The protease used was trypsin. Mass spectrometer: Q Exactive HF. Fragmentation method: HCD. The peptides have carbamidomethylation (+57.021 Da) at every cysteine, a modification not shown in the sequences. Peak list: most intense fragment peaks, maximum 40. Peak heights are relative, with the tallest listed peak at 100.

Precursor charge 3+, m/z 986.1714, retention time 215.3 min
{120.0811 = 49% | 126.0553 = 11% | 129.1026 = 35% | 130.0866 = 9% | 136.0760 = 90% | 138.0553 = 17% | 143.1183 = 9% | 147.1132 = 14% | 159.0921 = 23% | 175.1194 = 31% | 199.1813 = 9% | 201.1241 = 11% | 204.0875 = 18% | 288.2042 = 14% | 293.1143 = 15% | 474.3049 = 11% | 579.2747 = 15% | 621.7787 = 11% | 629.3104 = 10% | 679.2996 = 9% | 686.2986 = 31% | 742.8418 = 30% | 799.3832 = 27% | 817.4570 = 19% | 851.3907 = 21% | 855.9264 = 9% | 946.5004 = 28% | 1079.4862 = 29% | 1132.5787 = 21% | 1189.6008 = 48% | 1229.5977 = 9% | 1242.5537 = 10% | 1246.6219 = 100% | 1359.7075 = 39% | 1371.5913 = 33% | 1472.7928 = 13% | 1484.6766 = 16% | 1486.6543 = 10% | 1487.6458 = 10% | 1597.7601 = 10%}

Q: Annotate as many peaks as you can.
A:
y1	175.1194
y2	288.2042
y4	474.3049
y7	817.4570
y8	946.5004
y9	1132.5787
y10	1189.6008
y11	1246.6219
y12	1359.7075
y13	1472.7928
b8	851.3907
b10	1079.4862
b11	1242.5537
b11^2	621.7787
b12	1371.5913
b12^2	686.2986
b13	1484.6766
b13^2	742.8418
b14	1597.7601
b14^2	799.3832
b15^2	855.9264
y11-17	1229.5977
internal-YE	293.1143
Imm-Y	136.0760
Imm-W	159.0921

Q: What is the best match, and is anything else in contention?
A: TTHPAEVDPMYEIIIGGWENTQSVIR
Assignment confidence: 0.99

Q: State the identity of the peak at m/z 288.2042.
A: m/z 288.2042 = y2; the last 2 residues (IR), charge 1+.

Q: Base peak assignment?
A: The m/z 1246.6219 peak is y11, meaning the last 11 residues (GGWENTQSVIR), charge 1+.